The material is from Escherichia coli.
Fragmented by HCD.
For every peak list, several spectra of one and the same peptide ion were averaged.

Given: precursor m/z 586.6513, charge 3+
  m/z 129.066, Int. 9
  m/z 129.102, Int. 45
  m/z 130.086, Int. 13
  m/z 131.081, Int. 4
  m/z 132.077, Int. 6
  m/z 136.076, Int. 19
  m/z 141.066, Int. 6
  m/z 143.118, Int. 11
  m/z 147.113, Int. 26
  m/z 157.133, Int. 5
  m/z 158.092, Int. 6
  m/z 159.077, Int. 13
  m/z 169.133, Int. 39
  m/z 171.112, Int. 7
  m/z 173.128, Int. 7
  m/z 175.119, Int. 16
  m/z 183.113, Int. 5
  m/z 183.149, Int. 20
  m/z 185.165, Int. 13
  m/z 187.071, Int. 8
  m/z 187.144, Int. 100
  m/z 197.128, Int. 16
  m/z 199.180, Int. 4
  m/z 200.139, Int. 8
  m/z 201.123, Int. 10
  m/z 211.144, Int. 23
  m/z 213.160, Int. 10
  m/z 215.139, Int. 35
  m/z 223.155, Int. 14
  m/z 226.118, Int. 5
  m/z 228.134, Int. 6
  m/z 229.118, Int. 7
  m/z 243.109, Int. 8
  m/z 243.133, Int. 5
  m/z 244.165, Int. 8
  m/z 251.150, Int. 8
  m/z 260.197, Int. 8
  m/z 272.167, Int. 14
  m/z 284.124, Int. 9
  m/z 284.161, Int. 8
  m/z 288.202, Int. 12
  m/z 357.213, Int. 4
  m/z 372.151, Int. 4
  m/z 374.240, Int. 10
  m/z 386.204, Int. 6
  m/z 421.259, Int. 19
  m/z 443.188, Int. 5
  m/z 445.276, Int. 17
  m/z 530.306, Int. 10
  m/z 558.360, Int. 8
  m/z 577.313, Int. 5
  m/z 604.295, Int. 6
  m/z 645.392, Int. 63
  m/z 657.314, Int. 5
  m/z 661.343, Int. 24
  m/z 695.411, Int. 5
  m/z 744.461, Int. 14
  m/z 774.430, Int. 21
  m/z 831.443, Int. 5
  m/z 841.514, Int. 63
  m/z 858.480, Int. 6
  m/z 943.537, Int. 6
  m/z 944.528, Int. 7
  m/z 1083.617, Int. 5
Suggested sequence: TITSNSAGGQPVSLANLK (firm)
Modifications: none; Chemical formula: C74H128N22O27; Monoisotopic mass: 1756.9319 Da; Organism: Escherichia coli
Peak identities: int AG (129.07) | y1-H2O+ (129.10) | y1-NH3+ (130.09) | int SA-CO (131.08) | int SA-H2O (141.07) | y1+ (147.11) | int SA (159.08) | int SL-CO (173.13) | int SL-H2O (183.11) | a2+ (187.14) | b2-H2O+ (197.13) | int NL-CO (200.14) | int SL (201.12) | b2+ (215.14) | int QP (226.12) | int NL (228.13) | int GGQ (243.11) | y2+ (260.20) | int PVS (284.16) | y3-NH3+ (357.21) | y3+ (374.24) | int SLAN (386.20) | y8++ (421.26) | y4+ (445.28) | y5+ (558.36) | b6+ (604.30) | y6+ (645.39) | b7-H2O+ (657.31) | y7+ (744.46) | y8+ (841.51) | y11+ (1083.62)